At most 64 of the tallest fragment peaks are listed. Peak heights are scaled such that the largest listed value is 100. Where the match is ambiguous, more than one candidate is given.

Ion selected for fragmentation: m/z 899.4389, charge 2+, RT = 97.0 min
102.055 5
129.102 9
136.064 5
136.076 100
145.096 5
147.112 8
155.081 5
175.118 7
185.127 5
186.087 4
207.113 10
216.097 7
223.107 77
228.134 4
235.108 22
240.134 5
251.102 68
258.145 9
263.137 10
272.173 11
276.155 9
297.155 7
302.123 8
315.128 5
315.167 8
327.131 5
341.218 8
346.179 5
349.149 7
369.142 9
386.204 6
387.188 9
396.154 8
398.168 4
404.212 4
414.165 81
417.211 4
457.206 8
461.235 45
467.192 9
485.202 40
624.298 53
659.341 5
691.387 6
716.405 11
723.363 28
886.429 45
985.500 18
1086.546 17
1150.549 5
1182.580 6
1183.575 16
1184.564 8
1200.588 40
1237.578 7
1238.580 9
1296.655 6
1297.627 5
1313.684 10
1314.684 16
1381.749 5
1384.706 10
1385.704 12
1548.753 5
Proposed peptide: SYYAINTVYVYGQEK
Confidence: high, 99%
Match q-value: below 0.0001
From protein: Mitochondrial Rho GTPase 1 (Rhot1, Q8BG51)
Residues: 468-482
Taxon: Mus musculus
Residues whose order the peaks leave open: S1-Y2
Annotated peaks: 102.06 = imm. E; 129.10 = y1-H2O; 136.08 = imm. Y; 147.11 = y1; 185.13 = int AI; 186.09 = int GQ; 207.11 = int YA-CO; 216.10 = int NT; 223.11 = a2; 228.13 = int IN; 235.11 = int YA; 251.10 = b2; 258.15 = y2-H2O; 263.14 = int VY; 276.16 = y2; 297.16 = int NTV-H2O; 315.13 = int GQE; 315.17 = int NTV; 327.13 = int YY; 349.15 = int YGQ; 386.20 = y3-H2O; 387.19 = y3-NH3; 396.15 = b3-H2O; 398.17 = int YYA; 404.21 = y3; 414.17 = b3; 457.21 = a4; 461.24 = y4; 467.19 = b4-H2O; 485.20 = b4; 624.30 = y5; 723.36 = y6; 886.43 = y7; 985.50 = y8; 1086.55 = y9; 1182.58 = y10-H2O; 1200.59 = y10; 1296.66 = y11-NH3; 1384.71 = y12; 1385.70 = y12 isotope

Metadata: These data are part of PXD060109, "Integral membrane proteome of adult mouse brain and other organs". Sample from Mus musculus. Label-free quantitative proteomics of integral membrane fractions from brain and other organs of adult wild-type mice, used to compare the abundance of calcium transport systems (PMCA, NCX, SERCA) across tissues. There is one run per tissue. Experimental condition: genotype: wild type; material: forebrain; extract: integral membrane fraction (carbonate-extracted); time: adult. The digest was prepared with trypsin.